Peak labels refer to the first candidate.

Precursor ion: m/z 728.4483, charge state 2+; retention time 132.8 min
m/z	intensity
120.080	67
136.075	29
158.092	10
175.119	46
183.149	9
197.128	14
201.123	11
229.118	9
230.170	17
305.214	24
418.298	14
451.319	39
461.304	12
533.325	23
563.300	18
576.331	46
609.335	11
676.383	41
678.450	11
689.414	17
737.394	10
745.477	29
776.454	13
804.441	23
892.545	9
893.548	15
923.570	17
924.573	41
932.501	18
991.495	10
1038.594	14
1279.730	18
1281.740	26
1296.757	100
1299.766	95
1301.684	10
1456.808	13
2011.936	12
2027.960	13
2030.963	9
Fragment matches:
120.080,imm. F
136.075,imm. Y
158.092,y1-NH3
175.119,y1
305.214,intact tag
418.298,b1
533.325,b2
745.477,b4
892.545,b5
923.570,y7
1038.594,y8
Possible sequences:
1) [TMTpro]-LDIVFYLLR (confidence 99%)
Modifications: a TMTpro tag on the N-terminus
Explained intensity: 29%
Bonds covered: 5 of 8
Protein match: 26S proteasome non-ATPase regulatory subunit 6 (Psmd6, Q99JI4)
Organism: Mus musculus

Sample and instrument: organism=Mus musculus. Enzymatic digestion was performed using trypsin. Instrument for these spectra: Orbitrap Fusion Lumos.